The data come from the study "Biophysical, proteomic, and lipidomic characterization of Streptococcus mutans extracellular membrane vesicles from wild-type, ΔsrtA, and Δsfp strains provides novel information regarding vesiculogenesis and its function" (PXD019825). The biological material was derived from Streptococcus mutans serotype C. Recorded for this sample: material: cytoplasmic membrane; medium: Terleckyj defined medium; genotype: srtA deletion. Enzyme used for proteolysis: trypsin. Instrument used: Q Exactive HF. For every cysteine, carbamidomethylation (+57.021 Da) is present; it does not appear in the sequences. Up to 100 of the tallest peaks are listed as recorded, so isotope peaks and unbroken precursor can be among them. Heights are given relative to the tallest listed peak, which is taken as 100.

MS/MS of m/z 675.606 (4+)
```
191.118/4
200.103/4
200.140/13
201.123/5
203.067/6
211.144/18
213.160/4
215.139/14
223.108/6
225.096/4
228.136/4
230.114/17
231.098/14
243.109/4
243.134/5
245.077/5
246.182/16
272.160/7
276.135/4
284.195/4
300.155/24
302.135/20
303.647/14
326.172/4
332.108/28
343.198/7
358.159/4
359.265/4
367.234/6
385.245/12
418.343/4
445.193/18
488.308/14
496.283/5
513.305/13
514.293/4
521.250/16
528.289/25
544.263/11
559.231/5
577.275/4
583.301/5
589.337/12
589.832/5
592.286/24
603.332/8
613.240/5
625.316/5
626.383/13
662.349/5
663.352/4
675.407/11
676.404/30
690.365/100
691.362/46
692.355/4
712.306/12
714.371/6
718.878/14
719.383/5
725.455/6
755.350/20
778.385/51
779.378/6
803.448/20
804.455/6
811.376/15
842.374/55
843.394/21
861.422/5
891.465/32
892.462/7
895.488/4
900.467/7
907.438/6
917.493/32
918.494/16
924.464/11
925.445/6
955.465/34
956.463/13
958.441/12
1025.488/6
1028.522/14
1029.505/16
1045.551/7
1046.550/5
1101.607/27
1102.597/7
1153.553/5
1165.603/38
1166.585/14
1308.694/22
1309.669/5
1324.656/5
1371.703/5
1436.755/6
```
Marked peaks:
| m/z | ion |
|---|---|
| 246.18 | y2 +VK |
| 359.27 | y3 +I |
| 488.31 | y4 +E |
| 603.33 | y5 +D |
| 690.37 | y6 +S |
| 803.45 | y7 +I |
| 917.49 | y8 +N |
| 1045.55 | y9 +Q |
| 592.29 | y15+++ |
| 284.20 | b3 +LGI |
| 385.25 | b4 +T |
| 513.31 | b5 +Q |
| 626.38 | b6 +I |
| 725.46 | b7 +V |
| 589.34 | b11++ |
| 1308.69 | b12 +M |
| 1436.76 | b13 +Q |
| 718.88 | b13++ |
| 900.47 | y8-NH3 |
| 1028.52 | y9-NH3 |
| 367.23 | b4-H2O |
| 496.28 | b5-NH3 |
| 272.16 | GIT internal |
| 332.11 | SDE internal |
| 343.20 | ITQ internal |
| 358.16 | DEI internal |
| 445.19 | ISDE internal |
| 719.38 | b13++ M+1 |
| 804.46 | y7 M+1 |
| 918.49 | y8 M+1 |
| 1046.55 | y9 M+1 |
Possible identities:
1. LGITQIVVTHDMQFAQNISDEIVK (99%)
Modifications: none | Formula: C119H195N31O38S | Calculated mass: 2698.4000 Da | Intensity explained: 35% | Protein: Amino acid ABC transporter ATP-binding protein (IGS65_002405, A0AAX1K3Q5)
Probable co-eluting peptide: GIELTEAFPIISYAQAM[+15.9949]R (3+, m/z 676.01): b3 300.16, y4 521.25, b7 714.37, y6 755.35, y8 955.47, y10 1165.60